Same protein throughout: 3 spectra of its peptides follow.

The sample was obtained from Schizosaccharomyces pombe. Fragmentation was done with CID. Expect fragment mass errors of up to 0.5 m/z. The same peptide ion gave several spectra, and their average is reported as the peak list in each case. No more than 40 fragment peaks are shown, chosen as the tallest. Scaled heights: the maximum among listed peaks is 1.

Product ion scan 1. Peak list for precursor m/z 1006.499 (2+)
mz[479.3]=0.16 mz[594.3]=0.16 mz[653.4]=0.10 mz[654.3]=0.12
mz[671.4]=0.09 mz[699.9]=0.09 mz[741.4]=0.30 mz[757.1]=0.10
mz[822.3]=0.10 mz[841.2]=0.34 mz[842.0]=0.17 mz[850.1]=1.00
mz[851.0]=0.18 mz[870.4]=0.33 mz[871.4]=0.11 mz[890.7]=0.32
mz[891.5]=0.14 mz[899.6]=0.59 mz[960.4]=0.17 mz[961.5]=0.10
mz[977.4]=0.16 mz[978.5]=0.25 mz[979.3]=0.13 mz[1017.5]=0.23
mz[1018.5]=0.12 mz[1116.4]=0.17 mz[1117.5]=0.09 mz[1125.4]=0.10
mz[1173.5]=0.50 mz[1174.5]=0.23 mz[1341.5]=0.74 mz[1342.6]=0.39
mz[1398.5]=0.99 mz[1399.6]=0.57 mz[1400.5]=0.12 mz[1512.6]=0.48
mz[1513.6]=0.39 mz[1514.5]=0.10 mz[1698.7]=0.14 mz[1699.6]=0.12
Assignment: TIVWNGPAGVFEFDNFAK
Match confidence: secure, 99%
Matched peaks: [(479.3, "y4"), (594.3, "y5"), (653.4, "b6-H2O"), (654.3, "b6-NH3"), (671.4, "b6 or y12^2"), (699.9, "y13^2"), (741.4, "y6"), (757.1, "y14^2"), (822.3, "b8-NH3"), (850.1, "y15^2"), (870.4, "y7"), (871.4, "y7 isotope"), (899.6, "y16^2"), (977.4, "b10-H2O"), (978.5, "b10-NH3"), (1017.5, "y8"), (1018.5, "y8 isotope"), (1116.4, "y9"), (1117.5, "y9 isotope"), (1125.4, "b11-NH3"), (1173.5, "y10"), (1174.5, "y10 isotope"), (1341.5, "y12"), (1342.6, "y12 isotope"), (1398.5, "y13"), (1399.6, "y13 isotope"), (1512.6, "y14"), (1513.6, "y14 isotope"), (1698.7, "y15"), (1699.6, "y15 isotope")]

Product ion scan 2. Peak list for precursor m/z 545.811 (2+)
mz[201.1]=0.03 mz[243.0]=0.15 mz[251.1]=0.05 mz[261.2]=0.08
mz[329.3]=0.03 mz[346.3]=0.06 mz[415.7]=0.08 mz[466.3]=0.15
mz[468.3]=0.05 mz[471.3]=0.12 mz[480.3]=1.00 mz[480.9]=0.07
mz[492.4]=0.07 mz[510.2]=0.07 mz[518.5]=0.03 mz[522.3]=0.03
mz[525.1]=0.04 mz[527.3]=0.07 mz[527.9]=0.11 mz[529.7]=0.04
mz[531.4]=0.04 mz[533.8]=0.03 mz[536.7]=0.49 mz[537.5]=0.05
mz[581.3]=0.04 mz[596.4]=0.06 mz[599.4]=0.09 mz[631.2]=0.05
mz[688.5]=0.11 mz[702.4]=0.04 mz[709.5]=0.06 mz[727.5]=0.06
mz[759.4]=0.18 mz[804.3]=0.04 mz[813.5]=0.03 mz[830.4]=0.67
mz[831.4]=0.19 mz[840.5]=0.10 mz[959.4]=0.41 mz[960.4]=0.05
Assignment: YSLKPVAAEL
Match confidence: secure, 99%
Matched peaks: [(251.1, "b2"), (261.2, "y2"), (346.3, "b3-H2O"), (415.7, "b8^2"), (471.3, "b9-H2O^2"), (480.3, "b9^2"), (492.4, "b4"), (536.7, "precursor-H2O^2"), (581.3, "y6-H2O"), (599.4, "y6"), (688.5, "b6"), (709.5, "y7-H2O"), (727.5, "y7"), (759.4, "b7"), (813.5, "b8-NH3"), (830.4, "b8"), (831.4, "b8 isotope"), (840.5, "y8"), (959.4, "b9"), (960.4, "b9 isotope")]

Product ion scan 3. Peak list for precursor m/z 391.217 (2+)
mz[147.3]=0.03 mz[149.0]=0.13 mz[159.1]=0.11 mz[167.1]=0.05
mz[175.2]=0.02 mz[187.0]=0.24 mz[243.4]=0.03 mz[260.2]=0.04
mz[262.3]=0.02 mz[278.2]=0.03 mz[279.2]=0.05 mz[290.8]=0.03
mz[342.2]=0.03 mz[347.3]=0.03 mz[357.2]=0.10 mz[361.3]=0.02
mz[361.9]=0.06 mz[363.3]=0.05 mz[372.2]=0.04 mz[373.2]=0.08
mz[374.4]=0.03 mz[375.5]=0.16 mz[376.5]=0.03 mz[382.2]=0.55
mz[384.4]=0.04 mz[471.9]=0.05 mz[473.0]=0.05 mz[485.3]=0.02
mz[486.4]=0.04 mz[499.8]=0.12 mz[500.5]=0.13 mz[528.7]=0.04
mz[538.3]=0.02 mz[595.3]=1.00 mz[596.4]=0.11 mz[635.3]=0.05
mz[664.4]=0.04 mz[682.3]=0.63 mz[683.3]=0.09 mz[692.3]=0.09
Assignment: VSGFLMK
Match confidence: secure, 99%
Matched peaks: [(159.1, "a2"), (187.0, "b2"), (260.2, "y2-H2O"), (278.2, "y2"), (373.2, "b4-H2O or y3-H2O"), (382.2, "precursor-H2O^2"), (538.3, "y4"), (595.3, "y5"), (596.4, "y5 isotope"), (635.3, "b6"), (664.4, "y6-H2O"), (682.3, "y6"), (683.3, "y6 isotope")]

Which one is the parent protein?
Phosphoglycerate kinase (pgk1, O60101).

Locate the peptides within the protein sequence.
YSLKPVAAEL (75-84), VSGFLMK (182-188), TIVWNGPAGVFEFDNFAK (330-347).

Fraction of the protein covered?
Sequence coverage: 35/414 residues, 8%.